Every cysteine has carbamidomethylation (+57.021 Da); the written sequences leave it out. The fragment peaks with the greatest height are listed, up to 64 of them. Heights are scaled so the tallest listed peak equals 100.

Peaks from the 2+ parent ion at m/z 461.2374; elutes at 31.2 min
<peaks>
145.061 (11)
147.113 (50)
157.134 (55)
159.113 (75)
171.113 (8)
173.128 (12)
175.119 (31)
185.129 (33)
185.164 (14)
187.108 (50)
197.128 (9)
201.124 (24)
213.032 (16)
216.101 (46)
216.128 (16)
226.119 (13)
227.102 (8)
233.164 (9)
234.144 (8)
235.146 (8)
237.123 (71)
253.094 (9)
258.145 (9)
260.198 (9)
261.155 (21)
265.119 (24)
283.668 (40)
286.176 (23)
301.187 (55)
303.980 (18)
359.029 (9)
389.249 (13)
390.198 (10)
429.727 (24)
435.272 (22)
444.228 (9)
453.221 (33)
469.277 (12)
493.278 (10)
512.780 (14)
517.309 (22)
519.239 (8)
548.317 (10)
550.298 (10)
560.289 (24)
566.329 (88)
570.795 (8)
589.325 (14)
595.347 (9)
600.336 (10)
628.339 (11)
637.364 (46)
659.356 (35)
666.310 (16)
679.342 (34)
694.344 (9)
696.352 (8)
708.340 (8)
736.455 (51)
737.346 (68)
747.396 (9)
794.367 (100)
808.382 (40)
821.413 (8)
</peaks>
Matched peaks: 147.113 y1, 157.134 a2, 185.129 b2, 261.155 y2, 666.310 y5, 737.346 y6, 808.382 y7
Best candidate: LAAEEFNK 0.95
Modifications: none
Elemental formula: C41H64N10O14
Error: -0.1 ppm
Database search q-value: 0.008
Protein's organism: Bos taurus
Precursor neutral mass: 920.460 Da
Likely co-fragmented peptide: KDEDLFR, charge 2, m/z 461.74; its peaks: 175.119 y1, 435.272 y3, 550.298 y4, 679.342 y5, 794.367 y6

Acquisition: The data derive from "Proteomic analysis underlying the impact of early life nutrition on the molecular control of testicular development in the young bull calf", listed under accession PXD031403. Sample organism: Bos taurus. Conditions of this sample: material: testes parenchyma. Protein digestion was performed with trypsin. The fragmentation method was HCD, and the measurements were made on Q Exactive.